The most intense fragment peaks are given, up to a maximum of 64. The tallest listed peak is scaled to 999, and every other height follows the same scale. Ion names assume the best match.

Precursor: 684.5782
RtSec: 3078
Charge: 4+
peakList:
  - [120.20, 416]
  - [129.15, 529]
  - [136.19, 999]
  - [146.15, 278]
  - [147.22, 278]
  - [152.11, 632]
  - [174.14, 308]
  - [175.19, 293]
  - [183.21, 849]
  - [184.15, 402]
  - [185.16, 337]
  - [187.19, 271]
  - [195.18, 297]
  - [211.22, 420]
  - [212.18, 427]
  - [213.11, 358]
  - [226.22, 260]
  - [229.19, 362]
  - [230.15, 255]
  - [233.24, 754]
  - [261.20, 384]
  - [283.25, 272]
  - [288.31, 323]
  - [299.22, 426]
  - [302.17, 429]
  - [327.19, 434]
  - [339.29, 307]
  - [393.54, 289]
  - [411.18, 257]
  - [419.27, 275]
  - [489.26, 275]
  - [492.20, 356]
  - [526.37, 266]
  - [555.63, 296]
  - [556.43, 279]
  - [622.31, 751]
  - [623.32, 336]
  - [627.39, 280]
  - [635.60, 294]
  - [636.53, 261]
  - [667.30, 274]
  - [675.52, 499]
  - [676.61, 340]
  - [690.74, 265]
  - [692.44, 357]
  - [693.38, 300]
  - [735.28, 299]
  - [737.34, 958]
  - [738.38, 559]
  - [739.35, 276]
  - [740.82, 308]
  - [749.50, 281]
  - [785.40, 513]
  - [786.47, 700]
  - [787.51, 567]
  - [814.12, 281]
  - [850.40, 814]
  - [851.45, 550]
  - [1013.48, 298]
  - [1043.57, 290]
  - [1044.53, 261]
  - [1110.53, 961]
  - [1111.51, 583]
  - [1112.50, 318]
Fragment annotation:
| m/z | ion |
|---|---|
| 120.20 | imm F |
| 136.19 | imm Y |
| 147.22 | y(1) |
| 229.19 | b(2) or y(2)-17 |
| 283.25 | y(4)(2+) |
| 419.27 | y(3)-17 |
| 622.31 | y(5) |
| 623.32 | y(5) M+1 |
| 667.30 | b(17)(3+) or y(11)-18(2+) |
| 737.34 | y(6) |
| 738.38 | y(6) M+1 |
| 749.50 | b(13)(2+) |
| 850.40 | y(7) |
| 851.45 | y(7) M+1 |
| 1013.48 | y(8) |
| 1110.53 | y(9) |
| 1111.51 | y(9) M+1 |
Interpretation: NNDTVHDFTKDPIQPYIDGEW(+3.99)VK
Probability correct: 0.85
Modifications: oxidation to kynurenine on W21
Theoretical neutral mass: 2734.2875 Da
Error: -1.4 ppm
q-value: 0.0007
Protein match: Cytosol non-specific dipeptidase (pepD, P15288)
Position in protein: 84-106
Organism: Escherichia coli
Precursor neutral mass: 2734.284 Da

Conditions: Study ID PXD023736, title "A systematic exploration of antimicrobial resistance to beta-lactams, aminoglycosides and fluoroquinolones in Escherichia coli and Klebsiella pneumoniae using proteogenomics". The material is from Escherichia coli. Clinical Escherichia coli and Klebsiella pneumoniae isolates were profiled by whole genome sequencing, broth microdilution susceptibility testing and shotgun proteomics to see which antimicrobial resistance proteins can be detected by LC-MS/MS and explain resistance to beta-lactams, aminoglycosides and fluoroquinolones. Protein abundances, including porins, were compared between resistant and susceptible isolates. Sample details: material: cell pellet; medium: Mueller-Hinton II broth; time: overnight culture. Cleaved with trypsin. How were the spectra acquired? On Orbitrap Fusion Lumos, using HCD. Low-resolution MS/MS; allow 0.5 m/z on fragment masses.